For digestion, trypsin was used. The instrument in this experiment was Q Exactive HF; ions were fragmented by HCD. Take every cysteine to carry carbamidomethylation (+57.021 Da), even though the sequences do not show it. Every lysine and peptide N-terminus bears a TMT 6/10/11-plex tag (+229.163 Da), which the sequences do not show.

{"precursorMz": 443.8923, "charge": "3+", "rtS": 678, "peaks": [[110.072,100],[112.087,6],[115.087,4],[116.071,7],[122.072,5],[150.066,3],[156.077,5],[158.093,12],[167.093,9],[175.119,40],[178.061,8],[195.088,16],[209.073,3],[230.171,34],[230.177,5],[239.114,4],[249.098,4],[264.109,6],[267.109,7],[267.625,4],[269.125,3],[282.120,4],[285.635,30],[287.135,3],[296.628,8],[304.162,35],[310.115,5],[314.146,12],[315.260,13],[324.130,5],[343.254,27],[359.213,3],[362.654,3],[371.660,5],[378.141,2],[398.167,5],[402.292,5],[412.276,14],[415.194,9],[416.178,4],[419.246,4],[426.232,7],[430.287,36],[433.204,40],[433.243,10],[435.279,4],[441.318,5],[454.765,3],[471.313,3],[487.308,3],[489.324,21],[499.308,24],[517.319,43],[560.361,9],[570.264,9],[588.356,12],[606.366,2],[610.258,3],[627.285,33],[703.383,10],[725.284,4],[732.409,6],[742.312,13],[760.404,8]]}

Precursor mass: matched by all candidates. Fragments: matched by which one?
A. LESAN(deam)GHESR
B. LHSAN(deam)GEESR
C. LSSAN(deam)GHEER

Answer C: LSSAN(deam)GHEER. In terms of matched b and y ions, the counts are 2 for A, 2 for B and 15 for C.

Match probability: 99%
Explained peaks: 175.119 y1, 304.162 y2, 433.204 y3, 570.264 y4, 285.635 y4++, 627.285 y5, 314.146 y5++, 742.312 y6, 371.660 y6++, 343.254 b1, 430.287 b2, 517.319 b3, 588.356 b4, 703.383 b5, 760.404 b6, 158.093 y1-NH3, 287.135 y2-NH3, 415.194 y3-H2O, 416.178 y3-NH3, 610.258 y5-NH3, 725.284 y6-NH3, 362.654 y6-H2O++, 412.276 b2-H2O, 499.308 b3-H2O, 315.260 a1, 402.292 a2, 489.324 a3, 560.361 a4, 732.409 a6, 167.093 internal GH-CO, 195.088 internal GH, 239.114 internal HE-CO, 249.098 internal HE-H2O, 267.109 internal HE, 310.115 internal N(deam)GH, 324.130 internal GHE, 110.072 imm. H, 112.087 imm. R-NH3, 230.171 whole tag